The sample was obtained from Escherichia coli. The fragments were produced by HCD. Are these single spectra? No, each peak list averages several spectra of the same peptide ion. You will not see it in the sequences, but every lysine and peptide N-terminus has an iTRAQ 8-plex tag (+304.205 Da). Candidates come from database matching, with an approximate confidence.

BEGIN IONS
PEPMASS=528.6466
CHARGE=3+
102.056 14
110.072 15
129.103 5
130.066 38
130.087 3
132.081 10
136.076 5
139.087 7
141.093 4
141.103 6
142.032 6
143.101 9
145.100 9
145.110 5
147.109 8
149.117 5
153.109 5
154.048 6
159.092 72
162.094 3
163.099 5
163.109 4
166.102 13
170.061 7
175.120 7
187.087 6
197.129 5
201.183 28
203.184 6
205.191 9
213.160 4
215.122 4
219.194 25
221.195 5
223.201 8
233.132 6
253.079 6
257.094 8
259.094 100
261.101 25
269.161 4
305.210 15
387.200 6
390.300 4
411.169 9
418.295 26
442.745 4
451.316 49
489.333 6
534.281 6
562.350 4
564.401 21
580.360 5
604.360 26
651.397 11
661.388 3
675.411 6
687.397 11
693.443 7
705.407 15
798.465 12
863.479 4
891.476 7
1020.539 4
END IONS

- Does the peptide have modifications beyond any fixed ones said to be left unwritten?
  No, none.

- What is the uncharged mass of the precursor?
  Applying (m/z − 1.00728) × 3 yields 1582.918 Da.

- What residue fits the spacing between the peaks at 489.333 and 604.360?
  The spacing of 115.027 matches aspartate (D), whose residue mass is 115.027.

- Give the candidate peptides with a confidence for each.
  IADTWELK (prob. 99%)

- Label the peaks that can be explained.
  102.056 -> immonium E | 159.092 -> immonium W | 305.210 -> intact tag | 390.300 -> a1 | 418.295 -> b1 | 451.316 -> y1 | 489.333 -> b2 | 564.401 -> y2 | 604.360 -> b3 | 687.397 -> b4-18 | 693.443 -> y3 | 705.407 -> b4